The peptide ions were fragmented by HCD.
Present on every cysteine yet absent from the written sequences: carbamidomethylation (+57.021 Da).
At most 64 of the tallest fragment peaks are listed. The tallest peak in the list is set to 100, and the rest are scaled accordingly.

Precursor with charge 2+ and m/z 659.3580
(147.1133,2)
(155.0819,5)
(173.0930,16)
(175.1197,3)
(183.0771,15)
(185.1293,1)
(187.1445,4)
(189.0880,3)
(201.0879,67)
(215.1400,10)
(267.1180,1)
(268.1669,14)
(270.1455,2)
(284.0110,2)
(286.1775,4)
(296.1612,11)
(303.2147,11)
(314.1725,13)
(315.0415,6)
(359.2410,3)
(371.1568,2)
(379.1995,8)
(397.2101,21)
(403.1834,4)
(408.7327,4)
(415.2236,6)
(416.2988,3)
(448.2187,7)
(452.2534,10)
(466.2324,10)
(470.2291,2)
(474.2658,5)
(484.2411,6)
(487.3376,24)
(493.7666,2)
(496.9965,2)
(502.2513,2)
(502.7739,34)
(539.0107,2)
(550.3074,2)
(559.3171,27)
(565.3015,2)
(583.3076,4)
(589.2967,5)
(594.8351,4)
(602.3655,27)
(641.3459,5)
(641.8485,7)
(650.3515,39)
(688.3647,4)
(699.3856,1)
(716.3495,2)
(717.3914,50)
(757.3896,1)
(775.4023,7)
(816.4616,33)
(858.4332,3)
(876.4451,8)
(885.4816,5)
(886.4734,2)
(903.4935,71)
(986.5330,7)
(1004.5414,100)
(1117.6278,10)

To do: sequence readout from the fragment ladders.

At charge 2+, a precursor m/z of 659.3580 gives a neutral mass of 1316.701 Da.

Series: y; read from: C-terminus; start: water plus a proton (19.018):
y1 147.1133: +128.0955 = K
y2 303.2147: +156.1014 = R
y3 416.2988: +113.0841 = L/I
y4 487.3376: +71.0388 = A
y5 602.3655: +115.0279 = D
y6 717.3914: +115.0259 = D
y7 816.4616: +99.0702 = V
y8 903.4935: +87.0319 = S
y9 1004.5414: +101.0479 = T
y10 1117.6278: +113.0864 = L/I
The gap from the last y ion to the whole peptide (MH+) is 200.08, which corresponds to a gap that could be A + E

b series, read from the N-terminus, starting from a proton (1.007):
b2 201.0879: +200.0806 = a gap that could be A + E
b3 314.1725: +113.0846 = L/I
b4 415.2236: +101.0511 = T
b5 502.2513: +87.0277 = S
b7 716.3495: +214.0982 = a gap that could be D + V

Reading, N- to C-terminus: <200.0806>LTSVDDALRK (unresolved stretches are given as masses). Leu and Ile weigh the same, so both are written L.

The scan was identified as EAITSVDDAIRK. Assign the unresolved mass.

Gap 200.0806 -> EA (200.080)
The whole peptide comes to 1316.694 Da, against 1316.701 measured.

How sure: confident, 99%
Fragment assignments:
y1: 147.1133
a2: 173.0930
b2-H2O: 183.0771
AI internal: 185.1293
IT-CO internal: 187.1445
TS internal: 189.0880
b2: 201.0879
IT internal: 215.1400
a3: 286.1775
b3-H2O: 296.1612
y2: 303.2147
b3: 314.1725
b4-H2O: 397.2101
TSVD internal: 403.1834
y7++: 408.7327
b4: 415.2236
y3: 416.2988
y8++: 452.2534
b5-H2O: 484.2411
y4: 487.3376
y9-H2O++: 493.7666
b5: 502.2513
y9++: 502.7739
y10-H2O++: 550.3074
y10++: 559.3171
b6-H2O: 583.3076
y11++: 594.8351
y5: 602.3655
precursor-H2O++: 650.3515
y6-H2O: 699.3856
b7: 716.3495
y6: 717.3914
y7: 816.4616
y8-H2O: 885.4816
y8-NH3: 886.4734
y8: 903.4935
y9-H2O: 986.5330
y9: 1004.5414
y10: 1117.6278